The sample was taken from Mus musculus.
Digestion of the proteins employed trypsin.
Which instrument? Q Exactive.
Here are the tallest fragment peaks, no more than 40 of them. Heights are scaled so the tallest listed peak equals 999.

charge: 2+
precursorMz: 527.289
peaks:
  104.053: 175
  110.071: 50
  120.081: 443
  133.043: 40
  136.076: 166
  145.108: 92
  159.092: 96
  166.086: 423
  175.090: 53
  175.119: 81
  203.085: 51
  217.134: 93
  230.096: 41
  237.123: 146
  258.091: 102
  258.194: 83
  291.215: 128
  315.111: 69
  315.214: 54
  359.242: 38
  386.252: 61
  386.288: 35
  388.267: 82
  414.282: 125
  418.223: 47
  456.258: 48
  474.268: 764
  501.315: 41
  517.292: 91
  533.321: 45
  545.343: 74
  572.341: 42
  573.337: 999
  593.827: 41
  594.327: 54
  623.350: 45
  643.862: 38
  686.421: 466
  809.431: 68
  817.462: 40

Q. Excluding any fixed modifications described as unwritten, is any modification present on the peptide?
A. Yes, namely an iTRAQ 4-plex tag on the N-terminus.

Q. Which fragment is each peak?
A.
166.09  y1
237.12  y2
258.19  b1
359.24  b2
474.27  b3
573.34  b4
686.42  b5
817.46  b6
456.26  b3-H2O
545.34  a4
175.09  int(MA-CO)
203.09  int(MA)
104.05  imm. M
120.08  imm. F
145.11  whole tag

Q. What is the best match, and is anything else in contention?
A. [+144.1021]-ITDVIMAF - firm, 99%

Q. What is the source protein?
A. Myosin-11 (Myh11, O08638), residues 786 to 793.

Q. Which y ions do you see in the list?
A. y1 and y2.

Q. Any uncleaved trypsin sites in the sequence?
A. No, none.